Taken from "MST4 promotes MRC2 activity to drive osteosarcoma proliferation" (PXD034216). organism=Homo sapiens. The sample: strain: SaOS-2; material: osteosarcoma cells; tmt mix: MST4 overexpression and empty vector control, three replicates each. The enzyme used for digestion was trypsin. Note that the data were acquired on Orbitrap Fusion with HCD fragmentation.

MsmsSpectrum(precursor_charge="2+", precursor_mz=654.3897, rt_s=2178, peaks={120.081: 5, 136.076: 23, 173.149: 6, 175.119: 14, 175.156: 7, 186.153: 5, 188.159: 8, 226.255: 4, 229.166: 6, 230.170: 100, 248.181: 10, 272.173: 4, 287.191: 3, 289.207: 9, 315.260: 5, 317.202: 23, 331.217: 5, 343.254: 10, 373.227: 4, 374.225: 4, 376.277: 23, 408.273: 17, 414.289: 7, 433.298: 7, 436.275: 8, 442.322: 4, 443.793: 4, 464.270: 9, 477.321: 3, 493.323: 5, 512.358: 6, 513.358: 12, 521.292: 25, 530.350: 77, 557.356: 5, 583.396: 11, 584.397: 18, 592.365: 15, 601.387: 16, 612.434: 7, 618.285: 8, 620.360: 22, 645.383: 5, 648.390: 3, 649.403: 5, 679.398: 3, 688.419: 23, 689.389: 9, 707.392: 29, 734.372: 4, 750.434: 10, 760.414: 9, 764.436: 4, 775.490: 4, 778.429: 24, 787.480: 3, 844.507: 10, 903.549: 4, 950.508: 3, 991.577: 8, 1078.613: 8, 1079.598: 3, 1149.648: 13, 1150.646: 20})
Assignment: [TMT6plex]-SFGVSAPGK[TMT6plex]
Reliability: 99%
Modifications: a TMT 6/10/11-plex tag on the N-terminus and a TMT 6/10/11-plex tag on K9; Molecular formula: C54[13C]8H100N12[15N]2O16; Calculated mass: 1306.7651 Da; Precursor error: -0.2 ppm; Bond coverage: 8 of 8; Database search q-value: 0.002; Taxon: Homo sapiens; Observed mass: 1306.765 Da; Stretches of unproven order: none
Peak assignments: 120.081 [imm(F)] | 230.170 [tag ion] | 289.207 [a1] | 317.202 [b1] | 376.277 [y1] | 433.298 [y2] | 436.275 [a2] | 464.270 [b2] | 521.292 [b3] | 530.350 [y3] | 592.365 [a4] | 601.387 [y4] | 620.360 [b4] | 645.383 [precursor-H2O^2] | 679.398 [a5] | 688.419 [y5] | 707.392 [b5] | 750.434 [a6] | 760.414 [b6-H2O] | 778.429 [b6] | 787.480 [y6] | 844.507 [y7] | 991.577 [y8]